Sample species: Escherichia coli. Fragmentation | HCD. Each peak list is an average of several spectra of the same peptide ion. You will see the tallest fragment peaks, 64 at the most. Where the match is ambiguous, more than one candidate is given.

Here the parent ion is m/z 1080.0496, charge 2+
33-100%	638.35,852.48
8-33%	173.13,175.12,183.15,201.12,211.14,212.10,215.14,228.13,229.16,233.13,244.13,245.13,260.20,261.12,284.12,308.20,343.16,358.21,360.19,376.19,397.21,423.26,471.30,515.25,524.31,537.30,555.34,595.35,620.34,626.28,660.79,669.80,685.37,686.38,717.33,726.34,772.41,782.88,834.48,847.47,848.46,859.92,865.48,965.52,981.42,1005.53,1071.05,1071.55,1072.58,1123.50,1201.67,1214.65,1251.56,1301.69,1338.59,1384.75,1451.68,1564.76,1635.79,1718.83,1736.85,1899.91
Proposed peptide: NDFFRWDAAQSLLATYIK - confident, 99%
Mods: none
Molecular formula: C101H147N25O28
Monoisotopic mass: 2158.0847 Da
Bonds covered: 10 of 17
Assignments: 173.13 int(SL-CO); 201.12 int(SL); 260.20 y2; 423.26 y3; 524.31 y4; 595.35 y5; 626.28 b10 2+; 638.35 y12-H2O 2+; 660.79 b11-H2O 2+; 669.80 b11 2+; 717.33 b12-H2O 2+; 726.34 b12 2+; 782.88 b13 2+; 859.92 b15-H2O 2+; 965.52 y16 2+; 981.42 b7; 1071.05 precursor-H2O 2+; 1071.55 precursor-NH3 2+; 1123.50 b9; 1251.56 b10; 1338.59 b11; 1451.68 b12; 1564.76 b13; 1635.79 b14; 1718.83 b15-H2O; 1736.85 b15; 1899.91 b16